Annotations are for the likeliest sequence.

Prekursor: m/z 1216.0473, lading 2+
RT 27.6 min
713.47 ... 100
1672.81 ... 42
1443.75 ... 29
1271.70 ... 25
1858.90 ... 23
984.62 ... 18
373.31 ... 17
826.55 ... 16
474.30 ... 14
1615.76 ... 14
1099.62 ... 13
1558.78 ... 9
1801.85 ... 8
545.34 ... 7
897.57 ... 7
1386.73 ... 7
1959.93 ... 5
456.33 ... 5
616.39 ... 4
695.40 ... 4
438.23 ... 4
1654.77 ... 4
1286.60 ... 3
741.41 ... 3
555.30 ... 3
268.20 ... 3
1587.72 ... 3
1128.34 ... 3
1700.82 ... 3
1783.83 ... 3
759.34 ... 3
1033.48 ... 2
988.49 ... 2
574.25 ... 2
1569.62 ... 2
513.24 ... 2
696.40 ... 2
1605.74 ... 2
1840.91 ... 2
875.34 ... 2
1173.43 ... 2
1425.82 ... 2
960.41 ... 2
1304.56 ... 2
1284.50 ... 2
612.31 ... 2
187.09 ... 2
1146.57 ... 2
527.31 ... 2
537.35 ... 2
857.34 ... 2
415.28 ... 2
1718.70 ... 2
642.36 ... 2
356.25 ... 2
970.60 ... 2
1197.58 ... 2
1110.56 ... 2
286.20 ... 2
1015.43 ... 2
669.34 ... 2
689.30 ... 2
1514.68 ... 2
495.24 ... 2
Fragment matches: {"268.20": "b3-H2O", "286.20": "b3", "356.25": "y3-NH3", "373.31": "y3", "415.28": "b4", "456.33": "y4-H2O", "474.30": "y4", "555.30": "b6-H2O", "616.39": "y6", "695.40": "y7-H2O", "713.47": "y7", "741.41": "b8-H2O", "759.34": "b8", "826.55": "y8", "897.57": "y9", "960.41": "a11", "984.62": "y10", "988.49": "b11", "1099.62": "y11", "1271.70": "y13", "1304.56": "a15", "1386.73": "y14", "1425.82": "y15-H2O", "1443.75": "y15", "1558.78": "y16", "1587.72": "b18-H2O", "1605.74": "b18", "1615.76": "y17", "1654.77": "y18-H2O", "1672.81": "y18", "1700.82": "b19-H2O", "1718.70": "b19", "1783.83": "y19-H2O", "1801.85": "y19", "1840.91": "y20-H2O", "1858.90": "y20", "1959.93": "y21"}
Rank 1: VSVEGTGEGGDGDGDDSALPAATPTR [0.99]
Modified residues: none; Elemental formula: C97H155N29O44; Calculated monoisotopic mass: 2430.0783 Da; Cleavages seen: 19 of 25; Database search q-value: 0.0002

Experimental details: The proteins were cleaved with trypsin. Recorded on Orbitrap Fusion Lumos. Fragments were measured at unit resolution, so match them within 0.5 m/z.